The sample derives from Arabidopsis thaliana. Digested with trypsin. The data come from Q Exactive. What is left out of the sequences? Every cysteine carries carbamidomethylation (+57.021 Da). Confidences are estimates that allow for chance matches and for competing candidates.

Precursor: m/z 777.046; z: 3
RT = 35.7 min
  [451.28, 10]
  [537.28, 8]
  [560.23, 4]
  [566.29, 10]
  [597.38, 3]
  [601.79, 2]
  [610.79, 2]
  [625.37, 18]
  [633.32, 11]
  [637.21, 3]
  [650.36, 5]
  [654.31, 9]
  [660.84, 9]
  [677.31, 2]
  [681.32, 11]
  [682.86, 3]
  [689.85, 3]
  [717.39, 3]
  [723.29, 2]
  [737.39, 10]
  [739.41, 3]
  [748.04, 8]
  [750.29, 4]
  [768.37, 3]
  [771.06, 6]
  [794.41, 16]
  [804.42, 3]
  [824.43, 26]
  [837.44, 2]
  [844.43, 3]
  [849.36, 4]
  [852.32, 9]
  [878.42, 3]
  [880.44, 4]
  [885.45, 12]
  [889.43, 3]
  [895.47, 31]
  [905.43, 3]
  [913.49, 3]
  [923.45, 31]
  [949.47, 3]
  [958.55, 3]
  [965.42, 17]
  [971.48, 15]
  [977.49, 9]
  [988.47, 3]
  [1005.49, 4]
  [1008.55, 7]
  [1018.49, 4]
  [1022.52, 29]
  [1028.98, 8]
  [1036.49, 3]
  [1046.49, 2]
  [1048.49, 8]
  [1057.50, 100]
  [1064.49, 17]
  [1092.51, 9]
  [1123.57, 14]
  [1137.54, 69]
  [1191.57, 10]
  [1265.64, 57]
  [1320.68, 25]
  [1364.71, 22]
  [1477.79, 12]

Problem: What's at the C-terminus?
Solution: Arginine, i.e. R.

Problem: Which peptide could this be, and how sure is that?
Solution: SKGDGDYELVKDVEIDDYLR (prob. 0.99)

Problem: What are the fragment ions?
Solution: 560.23 [b6]; 566.29 [y4]; 633.32 [y10++]; 654.31 [b12++]; 681.32 [y5]; 682.86 [y11++]; 723.29 [b7]; 739.41 [y12++]; 748.04 [y19+++]; 768.37 [b14++]; 794.41 [y6]; 885.45 [y14++]; 905.43 [y7-H2O]; 923.45 [y7]; 965.42 [b9]; 971.48 [y16++]; 1005.49 [y8-NH3]; 1022.52 [y8]; 1028.98 [y17++]; 1036.49 [a10]; 1046.49 [b10-H2O]; 1048.49 [y18-H2O++]; 1057.50 [y18++]; 1064.49 [b10]; 1137.54 [y9]; 1265.64 [y10]; 1364.71 [y11]; 1477.79 [y12]
Likely co-fragmented peptide: KGVSGPVPNGPTLDIASSLYQAR/3 at m/z 776.42, with 537.28 [y4]; 625.37 [b7]; 650.36 [y5]; 737.39 [y6]; 824.43 [y7]; 895.47 [y8]; 1008.55 [y9]; 1123.57 [y10]